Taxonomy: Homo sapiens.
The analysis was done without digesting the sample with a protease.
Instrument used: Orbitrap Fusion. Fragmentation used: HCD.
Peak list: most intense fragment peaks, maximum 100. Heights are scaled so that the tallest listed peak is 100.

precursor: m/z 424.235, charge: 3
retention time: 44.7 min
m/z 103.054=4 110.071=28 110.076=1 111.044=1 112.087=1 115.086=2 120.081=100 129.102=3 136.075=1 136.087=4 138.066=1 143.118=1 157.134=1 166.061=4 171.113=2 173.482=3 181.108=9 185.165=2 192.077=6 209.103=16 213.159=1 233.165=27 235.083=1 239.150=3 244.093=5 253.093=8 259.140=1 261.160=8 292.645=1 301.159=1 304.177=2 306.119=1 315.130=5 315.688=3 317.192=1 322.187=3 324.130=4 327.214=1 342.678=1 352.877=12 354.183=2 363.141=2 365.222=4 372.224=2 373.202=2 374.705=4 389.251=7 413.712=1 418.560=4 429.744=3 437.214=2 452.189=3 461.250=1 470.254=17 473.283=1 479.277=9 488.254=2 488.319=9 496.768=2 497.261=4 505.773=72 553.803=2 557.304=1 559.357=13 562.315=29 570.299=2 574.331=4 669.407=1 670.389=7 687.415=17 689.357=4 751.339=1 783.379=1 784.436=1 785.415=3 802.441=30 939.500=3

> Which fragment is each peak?
389.25 -> y3, 488.32 -> y4, 559.36 -> y5, 687.42 -> y6, 802.44 -> y7, 939.50 -> y8, 470.25 -> y8++, 505.77 -> y9++, 562.32 -> y10++, 261.16 -> b2, 292.65 -> b5++, 783.38 -> b7, 570.30 -> b10++, 372.22 -> y3-NH3, 669.41 -> y6-H2O, 670.39 -> y6-NH3, 784.44 -> y7-H2O, 785.42 -> y7-NH3, 461.25 -> y8-H2O++, 496.77 -> y9-H2O++, 497.26 -> y9-NH3++, 553.80 -> y10-NH3++, 233.17 -> a2, 418.56 -> parent-NH3+++, 143.12 -> int. AV-CO, 171.11 -> int. AV, 181.11 -> int. AH-CO, 209.10 -> int. AH, 244.09 -> int. DQ, 253.09 -> int. HD, 315.13 -> int. DQA, 322.19 -> int. LAH, 324.13 -> int. AHD, 327.21 -> int. AVR, 437.21 -> int. LAHD, 452.19 -> int. AHDQ, 110.07 -> immonium H, 112.09 -> immonium R-NH3, 120.08 -> immonium F

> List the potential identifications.
- FLAHDQAVRTL | 0.99